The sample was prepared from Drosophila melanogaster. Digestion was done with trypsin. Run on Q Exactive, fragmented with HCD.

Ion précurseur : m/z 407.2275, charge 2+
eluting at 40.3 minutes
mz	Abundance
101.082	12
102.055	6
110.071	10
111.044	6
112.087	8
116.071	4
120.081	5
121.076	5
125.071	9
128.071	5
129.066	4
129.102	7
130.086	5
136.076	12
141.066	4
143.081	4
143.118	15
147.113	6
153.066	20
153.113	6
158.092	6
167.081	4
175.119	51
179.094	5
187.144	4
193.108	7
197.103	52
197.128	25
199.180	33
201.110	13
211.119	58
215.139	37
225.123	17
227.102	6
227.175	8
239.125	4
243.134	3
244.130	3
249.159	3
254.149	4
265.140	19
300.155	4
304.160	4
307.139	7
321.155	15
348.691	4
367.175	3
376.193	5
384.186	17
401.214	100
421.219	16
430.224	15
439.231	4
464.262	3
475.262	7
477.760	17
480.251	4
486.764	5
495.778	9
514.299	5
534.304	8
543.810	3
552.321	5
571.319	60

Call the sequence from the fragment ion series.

The neutral mass of the precursor (m/z 407.2275, 2+) is 812.440 Da.

y ladder as read from the C-terminus, with water plus a proton (19.018) as the base:
y1 175.119: +156.101 = R
y2 304.160: +129.041 = E
y3 401.214: +97.054 = P
y4 514.299: +113.085 = L/I
y5 571.319: +57.020 = G
End of the y ladder to MH+: 242.13 = a gap consistent with E + L/I, or K + N

The b series is read from the N-terminus and starts from a proton (1.007):
b2 243.134: +242.127 = a gap consistent with E + L/I, or K + N
b3 300.155: +57.021 = G

What the steps support is {242.127}GLPER; they leave the rest open. L = Leu or Ile.

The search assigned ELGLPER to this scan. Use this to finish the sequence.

242.127 Da is EL, whose residues add up to 242.127.
Its calculated mass is 812.439 Da, and the precursor gives 812.440.

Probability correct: 0.99
Annotation:
mz,ion
401.214,y(3)
571.319,y(5)
175.119,y(1)
215.139,a(2)
384.186,y(3)-NH3
225.123,b(2)-H2O
112.087,imm(R-NH3)
102.055,a(1)
158.092,y(1)-NH3
514.299,y(4)
304.160,y(2)
300.155,b(3)
243.134,b(2)